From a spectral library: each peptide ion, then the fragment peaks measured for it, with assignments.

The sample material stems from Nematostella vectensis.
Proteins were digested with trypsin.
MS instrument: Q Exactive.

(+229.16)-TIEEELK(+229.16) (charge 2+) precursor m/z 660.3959
m/z=100.103 height=3
m/z=101.071 height=3
m/z=102.055 height=3 ion=imm E
m/z=110.071 height=17
m/z=112.087 height=4
m/z=120.081 height=4
m/z=136.075 height=5
m/z=140.047 height=4
m/z=147.076 height=4
m/z=158.136 height=5
m/z=175.119 height=24
m/z=176.159 height=25
m/z=183.076 height=3
m/z=188.159 height=11
m/z=201.087 height=3
m/z=230.170 height=92 ion=cleaved tag
m/z=248.180 height=5
m/z=287.191 height=6
m/z=303.222 height=8 ion=a1
m/z=313.207 height=3
m/z=313.243 height=3
m/z=330.207 height=6
m/z=331.217 height=29 ion=b1
m/z=359.212 height=5
m/z=376.275 height=42 ion=y1
m/z=400.274 height=3
m/z=403.229 height=7
m/z=416.307 height=4 ion=a2
m/z=436.920 height=3
m/z=444.300 height=12 ion=b2
m/z=479.602 height=3
m/z=489.359 height=19 ion=y2
m/z=505.318 height=3
m/z=541.316 height=8
m/z=545.346 height=4 ion=a3
m/z=573.344 height=15 ion=b3
m/z=581.829 height=3
m/z=590.848 height=3
m/z=618.401 height=14 ion=y3
m/z=628.349 height=23
m/z=638.380 height=9
m/z=651.387 height=15 ion=p-H2O++
m/z=674.389 height=4 ion=a4
m/z=702.385 height=19 ion=b4
m/z=714.375 height=8
m/z=718.896 height=4
m/z=747.444 height=18 ion=y4
m/z=803.433 height=5 ion=a5
m/z=815.467 height=4
m/z=827.495 height=5
m/z=831.429 height=28 ion=b5
m/z=853.466 height=5
m/z=858.475 height=3 ion=y5-H2O
m/z=876.486 height=17 ion=y5
m/z=916.515 height=3 ion=a6
m/z=944.513 height=13 ion=b6
m/z=962.522 height=5
m/z=989.568 height=19 ion=y6
m/z=1090.618 height=16
m/z=1098.560 height=3
m/z=1118.623 height=3
m/z=1144.631 height=14
m/z=1161.654 height=24
m/z=1162.651 height=100
Confidence: probable, 90%
Close rivals: (+229.16)-TLEEEIK(+229.16) - outside chance, 5%

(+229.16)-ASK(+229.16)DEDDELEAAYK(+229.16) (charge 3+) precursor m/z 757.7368
m/z=100.103 height=3
m/z=110.071 height=20
m/z=136.075 height=11 ion=imm Y
m/z=140.047 height=11
m/z=155.081 height=3
m/z=175.118 height=7
m/z=176.159 height=18
m/z=188.159 height=9
m/z=218.149 height=3
m/z=219.146 height=8
m/z=230.169 height=83 ion=cleaved tag
m/z=243.133 height=4 ion=int EL
m/z=273.211 height=7 ion=a1
m/z=301.206 height=13 ion=b1
m/z=325.115 height=4
m/z=359.252 height=5 ion=y1-NH3
m/z=373.252 height=5 ion=b3++
m/z=376.274 height=48 ion=y1
m/z=381.212 height=3
m/z=382.209 height=8
m/z=388.238 height=4 ion=b2
m/z=472.392 height=13
m/z=524.283 height=4
m/z=539.337 height=46 ion=y2
m/z=574.321 height=4
m/z=681.411 height=41 ion=y4
m/z=703.395 height=10
m/z=725.856 height=4
m/z=751.732 height=8 ion=p-H2O+++
m/z=762.520 height=3
m/z=810.452 height=26 ion=y5
m/z=860.521 height=63 ion=b4
m/z=898.487 height=4
m/z=923.536 height=13 ion=y6
m/z=947.461 height=7
m/z=979.473 height=4
m/z=989.562 height=11 ion=b5
m/z=1006.593 height=6
m/z=1032.607 height=4
m/z=1048.027 height=3
m/z=1052.579 height=15 ion=y7
m/z=1057.034 height=17
m/z=1062.486 height=9
m/z=1104.590 height=62 ion=b6
m/z=1122.608 height=4
m/z=1167.604 height=13 ion=y8
m/z=1191.529 height=3
m/z=1219.617 height=100 ion=b7
m/z=1219.740 height=41
m/z=1320.665 height=15 ion=a8
m/z=1348.659 height=71 ion=b8
m/z=1411.675 height=5 ion=y10
m/z=1433.748 height=18 ion=a9
m/z=1461.743 height=35 ion=b9
m/z=1562.790 height=11 ion=a10
m/z=1590.782 height=62 ion=b10
m/z=1661.820 height=37 ion=b11
m/z=1732.856 height=14 ion=b12
m/z=1956.922 height=5
m/z=1970.994 height=6 ion=y13
m/z=2042.021 height=7
m/z=2096.054 height=16
m/z=2114.062 height=60
m/z=2254.181 height=18
Confidence: secure, 99%